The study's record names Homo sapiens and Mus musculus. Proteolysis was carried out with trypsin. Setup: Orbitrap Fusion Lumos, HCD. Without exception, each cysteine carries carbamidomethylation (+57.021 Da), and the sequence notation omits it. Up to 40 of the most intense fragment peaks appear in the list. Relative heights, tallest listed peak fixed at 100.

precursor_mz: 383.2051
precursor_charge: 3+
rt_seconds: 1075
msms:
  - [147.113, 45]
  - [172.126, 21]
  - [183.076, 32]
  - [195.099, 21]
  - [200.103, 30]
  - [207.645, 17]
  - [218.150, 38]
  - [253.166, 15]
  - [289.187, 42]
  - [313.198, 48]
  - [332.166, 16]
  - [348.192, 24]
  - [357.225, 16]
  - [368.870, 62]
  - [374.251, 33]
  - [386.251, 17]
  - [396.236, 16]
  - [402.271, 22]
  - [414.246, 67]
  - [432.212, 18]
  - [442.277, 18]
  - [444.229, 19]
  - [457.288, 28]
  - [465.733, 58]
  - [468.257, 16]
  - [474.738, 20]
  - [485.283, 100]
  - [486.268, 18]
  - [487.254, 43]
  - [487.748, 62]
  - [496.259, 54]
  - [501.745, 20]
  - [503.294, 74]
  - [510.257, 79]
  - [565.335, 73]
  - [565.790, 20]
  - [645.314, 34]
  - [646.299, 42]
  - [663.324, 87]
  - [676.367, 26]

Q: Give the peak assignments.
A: 147.113 = y1 | 218.150 = y2 | 313.198 = b2 | 332.166 = y5++ | 357.225 = y3-NH3 | 374.251 = y3 | 386.251 = a3 | 396.236 = b3-H2O | 414.246 = b3 | 457.288 = a4 | 465.733 = b7++ | 468.257 = b4-NH3 | 485.283 = b4 | 486.268 = y4-NH3 | 487.254 = y8-H2O++ | 487.748 = y8-NH3++ | 496.259 = y8++ | 503.294 = y4 | 645.314 = b5 | 646.299 = y5-NH3 | 663.324 = y5

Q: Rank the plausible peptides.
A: [Carbamyl]-LRTACERAK (prob. 0.90)

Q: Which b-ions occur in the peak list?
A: b2, b3, b4, b5 and b7.

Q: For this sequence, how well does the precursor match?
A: m/z calculated: 383.2049. Resulting error: +0.6 ppm.

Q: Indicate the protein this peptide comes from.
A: Heat shock-related 70 kDa protein 2 (HSPA2, P54652, Homo sapiens), residues 266 to 274 (not unique: other genes encoding it, 16).